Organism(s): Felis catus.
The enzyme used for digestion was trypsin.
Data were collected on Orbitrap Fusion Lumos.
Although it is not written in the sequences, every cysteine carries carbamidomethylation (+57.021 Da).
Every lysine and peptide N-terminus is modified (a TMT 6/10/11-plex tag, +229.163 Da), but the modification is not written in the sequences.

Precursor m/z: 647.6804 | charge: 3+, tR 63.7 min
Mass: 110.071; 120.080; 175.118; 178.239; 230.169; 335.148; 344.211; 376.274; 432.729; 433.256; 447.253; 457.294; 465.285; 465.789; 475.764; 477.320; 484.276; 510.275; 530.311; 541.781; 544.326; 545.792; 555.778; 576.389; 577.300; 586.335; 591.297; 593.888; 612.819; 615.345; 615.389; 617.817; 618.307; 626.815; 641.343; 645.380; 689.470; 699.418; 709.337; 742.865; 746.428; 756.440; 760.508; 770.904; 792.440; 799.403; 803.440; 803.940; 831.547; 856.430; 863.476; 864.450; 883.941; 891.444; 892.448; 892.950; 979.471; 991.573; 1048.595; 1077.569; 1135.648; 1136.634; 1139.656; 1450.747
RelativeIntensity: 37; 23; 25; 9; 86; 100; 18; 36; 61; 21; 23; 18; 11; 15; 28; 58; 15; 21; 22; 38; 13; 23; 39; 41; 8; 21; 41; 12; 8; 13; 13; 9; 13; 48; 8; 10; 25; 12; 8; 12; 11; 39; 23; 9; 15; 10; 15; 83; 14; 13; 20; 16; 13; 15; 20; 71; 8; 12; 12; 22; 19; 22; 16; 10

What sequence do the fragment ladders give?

Converting the precursor at m/z 647.6804 (3+) to neutral mass gives 1940.019 Da.

y ladder, starting at 19.018 for water plus a proton, read from the C-terminus:
y1 175.118: +156.100 = R
y2 335.148: +160.030 = C(+57.02)
y 864.450: +529.302 = an unassigned stretch
y 979.471: +115.021 = D
The last y ion falls 961.56 short of MH+, which corresponds to an unassigned stretch

b series | from N-terminus | start H+ (1.007):
b1 344.211: +343.204 = N with the terminal +229.16
b2 457.294: +113.083 = L/I
b3 544.326: +87.032 = S
b5 792.440: +248.114 = a gap (could be F + T, in either order)
b6 863.476: +71.036 = A
b8 1077.569: +214.093 = a gap (could be D + V, in either order)

Between the cleavages of b 863.476 and y 979.471, by the precursor mass: 99.09 = V

These steps get as far as NLS[248.114 Da]AVD[529.302 Da]CR, leaving the gaps open. L is written for L/I.

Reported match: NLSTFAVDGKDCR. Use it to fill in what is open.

- TF: calculated 248.116, observed 248.114
- GK[TMT6plex]D: calculated 529.306, observed 529.302
Total: 1940.019 Da calculated, 1940.019 Da from the precursor.

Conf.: 0.99
Ion assignments:
120.08 → immonium F
175.12 → y1
230.17 → cleaved tag
335.15 → y2
344.21 → b1
432.73 → y5(2+)
457.29 → b2
530.31 → internal-DGK
544.33 → b3
742.87 → y11(2+)
746.43 → b10(2+)
792.44 → b5
799.40 → y12(2+)
803.94 → b11(2+)
863.48 → b6
864.45 → y5
979.47 → y6
1077.57 → b8
Further peaks fit a co-eluting peptide: VQELGHGCAALVTK, charge 3, m/z 647.70; its peaks: y1 376.27, y2 477.32, y3 576.39, b3 586.34, y4 689.47, b4 699.42, b5 756.44, y5 760.51, y6 831.55, y7 991.57, y8 1048.60